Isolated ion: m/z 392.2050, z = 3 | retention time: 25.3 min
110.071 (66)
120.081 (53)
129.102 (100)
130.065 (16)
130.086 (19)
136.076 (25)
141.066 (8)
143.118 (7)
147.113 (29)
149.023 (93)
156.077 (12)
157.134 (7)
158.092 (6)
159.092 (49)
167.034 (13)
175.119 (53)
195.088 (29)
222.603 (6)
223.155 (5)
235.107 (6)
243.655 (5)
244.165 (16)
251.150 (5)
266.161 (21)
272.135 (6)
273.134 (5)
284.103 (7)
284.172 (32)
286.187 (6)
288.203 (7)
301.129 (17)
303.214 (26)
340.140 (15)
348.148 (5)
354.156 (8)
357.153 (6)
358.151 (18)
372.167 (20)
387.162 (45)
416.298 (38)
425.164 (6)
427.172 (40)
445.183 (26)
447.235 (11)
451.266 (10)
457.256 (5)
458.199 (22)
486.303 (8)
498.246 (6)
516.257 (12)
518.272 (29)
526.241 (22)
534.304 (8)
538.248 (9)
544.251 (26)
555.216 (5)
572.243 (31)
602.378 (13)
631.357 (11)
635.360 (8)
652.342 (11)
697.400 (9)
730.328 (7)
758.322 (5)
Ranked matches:
1. HGYSVIAYHK - 0.99
Modifications: none | Calculated mass: 1173.5931 Da | Precursor mass error: +0.1 ppm | Cleavages seen: 8 of 9 | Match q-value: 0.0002 | Source protein: RNA pseudouridylate synthase (SMUL_0119, A0AA86AK71) | Position in protein: 58-67 | Taxon: Sulfurospirillum multivorans
Ions assigned:
| m/z | ion |
|---|---|
| 110.071 | Imm-H |
| 129.102 | y1-H2O |
| 130.086 | y1-NH3 |
| 136.076 | Imm-Y |
| 147.113 | y1 |
| 195.088 | b2 |
| 266.161 | y2-H2O |
| 284.172 | y2 |
| 340.140 | b3-H2O |
| 358.151 | b3 |
| 372.167 | AYH internal |
| 427.172 | b4-H2O |
| 445.183 | b4 |
| 447.235 | y3 |
| 516.257 | a5 |
| 518.272 | y4 |
| 526.241 | b5-H2O |
| 544.251 | b5 |
| 631.357 | y5 |

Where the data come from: The study covers Sulfurospirillum multivorans and Sulfurospirillum cavolei NBRC 109482. Recorded for this sample: material: cells; extract: crude extract, short SDS gel cleanup. Protease: trypsin. The peptide ions were fragmented by HCD; the mass spectrometer was Orbitrap Fusion.